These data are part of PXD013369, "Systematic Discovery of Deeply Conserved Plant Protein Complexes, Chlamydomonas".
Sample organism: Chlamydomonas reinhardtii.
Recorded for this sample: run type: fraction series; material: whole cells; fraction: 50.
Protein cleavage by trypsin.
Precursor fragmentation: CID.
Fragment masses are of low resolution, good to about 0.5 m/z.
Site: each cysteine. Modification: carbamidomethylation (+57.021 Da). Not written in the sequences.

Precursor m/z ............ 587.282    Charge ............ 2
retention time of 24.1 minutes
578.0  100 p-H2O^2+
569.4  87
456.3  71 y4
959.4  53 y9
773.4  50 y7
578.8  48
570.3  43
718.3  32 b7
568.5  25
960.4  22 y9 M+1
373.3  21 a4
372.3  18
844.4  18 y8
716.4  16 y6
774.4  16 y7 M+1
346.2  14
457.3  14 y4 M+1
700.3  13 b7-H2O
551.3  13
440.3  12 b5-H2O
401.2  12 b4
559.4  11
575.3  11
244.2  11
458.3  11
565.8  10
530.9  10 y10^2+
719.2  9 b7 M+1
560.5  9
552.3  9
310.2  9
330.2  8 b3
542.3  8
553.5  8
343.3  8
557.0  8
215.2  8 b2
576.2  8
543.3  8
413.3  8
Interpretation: ITDAGEMPSPR - secure
Theoretical neutral mass: 1172.5496 Da
Cleavages seen: 6 of 10
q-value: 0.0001
Source protein: Serine/threonine-protein phosphatase (CHLRE_01g050850v5, A0A2K3E839)
Protein's organism: Chlamydomonas reinhardtii
Observed mass: 1172.549 Da
Order not shown by the fragments: E6-M7, P8-R11